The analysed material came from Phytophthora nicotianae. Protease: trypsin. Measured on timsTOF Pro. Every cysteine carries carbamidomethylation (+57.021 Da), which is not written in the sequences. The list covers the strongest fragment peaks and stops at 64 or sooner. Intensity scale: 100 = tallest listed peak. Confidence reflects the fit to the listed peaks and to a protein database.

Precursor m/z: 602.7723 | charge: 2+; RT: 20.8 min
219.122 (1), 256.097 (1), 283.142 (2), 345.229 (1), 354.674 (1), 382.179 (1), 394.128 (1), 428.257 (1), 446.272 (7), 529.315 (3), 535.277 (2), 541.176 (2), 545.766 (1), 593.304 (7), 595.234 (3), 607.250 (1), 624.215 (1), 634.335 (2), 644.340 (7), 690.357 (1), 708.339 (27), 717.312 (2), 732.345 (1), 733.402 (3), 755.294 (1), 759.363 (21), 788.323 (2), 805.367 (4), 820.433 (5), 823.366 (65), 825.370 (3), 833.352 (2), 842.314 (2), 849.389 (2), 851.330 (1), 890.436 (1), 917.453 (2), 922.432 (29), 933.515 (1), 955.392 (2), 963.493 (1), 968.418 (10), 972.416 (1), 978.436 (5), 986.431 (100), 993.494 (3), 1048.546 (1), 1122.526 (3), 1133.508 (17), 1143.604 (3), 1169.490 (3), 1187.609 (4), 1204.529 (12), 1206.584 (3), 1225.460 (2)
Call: AFYDDM(+15.99)TLGR
Est. probability: 99%
Elemental formula: C52H77N13O18S | Calculated mass: 1203.5230 Da | Precursor mass error: +5.8 ppm | Share of listed intensity explained: 78% | Bonds covered: 7 of 9 | Specificity: one end was not made by the enzyme | Order taken from the database: L8-R10
What each peak is:
219.122 1 ?
256.097 1 ?
283.142 2 ?
345.229 1 y(3)
354.674 1 y(6) 2+
382.179 1 b(3)
394.128 1 internal-YDD
428.257 1 y(4)-H2O
446.272 7 y(4)
529.315 3 y(5)-CH4SO
535.277 2 ?
541.176 2 ?
545.766 1 ?
593.304 7 y(5)
595.234 3 ?
607.250 1 ?
624.215 1 ?
634.335 2 ?
644.340 7 y(6)-CH4SO
690.357 1 ?
708.339 27 y(6)
717.312 2 ?
732.345 1 ?
733.402 3 ?
755.294 1 ?
759.363 21 y(7)-CH4SO
788.323 2 ?
805.367 4 y(7)-H2O
820.433 5 ?
823.366 65 y(7)
825.370 3 ?
833.352 2 ?
842.314 2 b(7)-H2O
849.389 2 ?
851.330 1 ?
890.436 1 ?
917.453 2 ?
922.432 29 y(8)-CH4SO
933.515 1 ?
955.392 2 b(8)-H2O
963.493 1 ?
968.418 10 y(8)-H2O
972.416 1 ?
978.436 5 ?
986.431 100 y(8)
993.494 3 ?
1048.546 1 ?
1122.526 3 ?
1133.508 17 y(9)
1143.604 3 ?
1169.490 3 ?
1187.609 4 ?
1204.529 12 ?
1206.584 3 ?
1225.460 2 ?